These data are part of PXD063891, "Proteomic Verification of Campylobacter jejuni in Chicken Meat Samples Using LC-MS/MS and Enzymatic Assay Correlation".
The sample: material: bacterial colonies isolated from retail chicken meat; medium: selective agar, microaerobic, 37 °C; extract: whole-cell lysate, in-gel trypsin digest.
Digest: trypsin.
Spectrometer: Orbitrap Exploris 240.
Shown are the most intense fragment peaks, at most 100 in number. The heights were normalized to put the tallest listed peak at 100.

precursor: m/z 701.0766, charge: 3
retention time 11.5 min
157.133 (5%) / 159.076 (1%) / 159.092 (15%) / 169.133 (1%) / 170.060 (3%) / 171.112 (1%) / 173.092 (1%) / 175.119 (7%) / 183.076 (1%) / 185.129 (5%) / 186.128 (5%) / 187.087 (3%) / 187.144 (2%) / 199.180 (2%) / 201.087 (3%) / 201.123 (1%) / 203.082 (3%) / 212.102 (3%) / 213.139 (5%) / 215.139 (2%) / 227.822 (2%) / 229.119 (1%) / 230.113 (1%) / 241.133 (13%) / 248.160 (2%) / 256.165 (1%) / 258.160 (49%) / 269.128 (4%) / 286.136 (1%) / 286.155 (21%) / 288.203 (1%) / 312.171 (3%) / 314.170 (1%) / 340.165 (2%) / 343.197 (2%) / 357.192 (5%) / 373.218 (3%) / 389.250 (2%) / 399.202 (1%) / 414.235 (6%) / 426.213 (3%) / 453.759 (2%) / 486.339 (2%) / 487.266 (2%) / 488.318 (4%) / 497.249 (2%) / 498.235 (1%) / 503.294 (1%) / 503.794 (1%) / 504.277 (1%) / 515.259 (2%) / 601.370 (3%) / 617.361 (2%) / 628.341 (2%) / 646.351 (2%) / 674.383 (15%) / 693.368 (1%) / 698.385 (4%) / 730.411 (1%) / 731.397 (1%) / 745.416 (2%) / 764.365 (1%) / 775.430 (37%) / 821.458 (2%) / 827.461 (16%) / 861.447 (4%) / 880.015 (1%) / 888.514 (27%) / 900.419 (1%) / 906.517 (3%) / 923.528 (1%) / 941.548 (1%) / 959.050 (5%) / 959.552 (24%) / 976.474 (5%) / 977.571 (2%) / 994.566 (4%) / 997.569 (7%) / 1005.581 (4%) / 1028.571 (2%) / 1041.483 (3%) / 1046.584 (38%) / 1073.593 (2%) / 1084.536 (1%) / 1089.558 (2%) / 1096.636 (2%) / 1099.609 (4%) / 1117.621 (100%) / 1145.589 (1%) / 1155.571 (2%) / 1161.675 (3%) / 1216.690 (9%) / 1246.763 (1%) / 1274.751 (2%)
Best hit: IAASGRPGPVVVGLPEDVLVR (0.99)
Precursor error: +1.2 ppm
Bonds covered: 13 of 20
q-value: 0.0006
Measured neutral mass: 2100.208 Da
Peak identities: a2+ (157.133); y1+ (175.119); b2+ (185.129); AAS-H2O internal (212.102); AAS internal (230.113); b3+ (256.165); b4+ (343.197); y6-NH3++ (357.192); y7++ (414.235); b10++ (453.759); y4+ (486.339); b11++ (503.294); b11++ isotope (503.794); y5+ (601.370); b8-NH3+ (693.368); y6+ (730.411); y7+ (827.461); y17++ (880.015); b10-H2O+ (888.514); b10+ (906.517); y18++ (923.528); y19++ (959.050); y20++ (994.566); y9+ (997.569); b11+ (1005.581); y10+ (1096.636); b13+ (1161.675); a14+ (1246.763); b14+ (1274.751)
Another precursor seems to contribute: WVASAITGEVTLR (2+, m/z 701.89): b2+ (286.155); y2+ (288.203); y3+ (389.250); y4+ (488.318); b5+ (515.259); y5+ (617.361); b6+ (628.341); y6+ (674.383); y7+ (775.430); y9+ (959.552); y10+ (1046.584); y11+ (1117.621); y12+ (1216.690)